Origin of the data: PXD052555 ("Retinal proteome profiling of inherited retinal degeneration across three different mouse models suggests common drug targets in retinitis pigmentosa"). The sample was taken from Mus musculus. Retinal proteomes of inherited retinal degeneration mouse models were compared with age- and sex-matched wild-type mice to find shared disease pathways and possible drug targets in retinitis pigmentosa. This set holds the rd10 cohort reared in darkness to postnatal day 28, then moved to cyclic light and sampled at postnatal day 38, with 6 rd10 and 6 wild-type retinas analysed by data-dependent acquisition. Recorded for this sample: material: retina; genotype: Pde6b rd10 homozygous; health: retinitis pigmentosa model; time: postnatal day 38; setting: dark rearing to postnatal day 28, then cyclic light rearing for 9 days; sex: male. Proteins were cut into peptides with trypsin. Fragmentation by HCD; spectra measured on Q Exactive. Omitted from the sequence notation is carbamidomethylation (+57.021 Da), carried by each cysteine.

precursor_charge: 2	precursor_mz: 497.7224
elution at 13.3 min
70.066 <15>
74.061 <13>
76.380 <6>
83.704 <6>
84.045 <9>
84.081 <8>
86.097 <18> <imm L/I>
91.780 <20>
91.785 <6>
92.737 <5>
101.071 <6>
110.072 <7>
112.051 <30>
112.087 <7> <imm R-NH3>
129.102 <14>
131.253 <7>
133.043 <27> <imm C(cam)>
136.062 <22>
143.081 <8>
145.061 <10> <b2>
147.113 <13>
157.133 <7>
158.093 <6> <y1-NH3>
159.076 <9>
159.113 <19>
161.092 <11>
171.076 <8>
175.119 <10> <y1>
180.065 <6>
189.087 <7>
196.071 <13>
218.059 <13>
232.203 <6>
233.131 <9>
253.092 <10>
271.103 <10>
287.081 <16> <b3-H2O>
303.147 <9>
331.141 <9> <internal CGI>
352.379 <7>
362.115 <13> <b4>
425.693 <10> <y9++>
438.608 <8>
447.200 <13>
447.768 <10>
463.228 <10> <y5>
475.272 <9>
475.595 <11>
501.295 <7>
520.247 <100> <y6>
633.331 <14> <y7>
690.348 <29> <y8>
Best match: GSCGIGGGSSR 99%
Explained intensity: 41%
Precursor neutral mass: 993.430 Da
Order taken from the database: G1-S2, G7-S10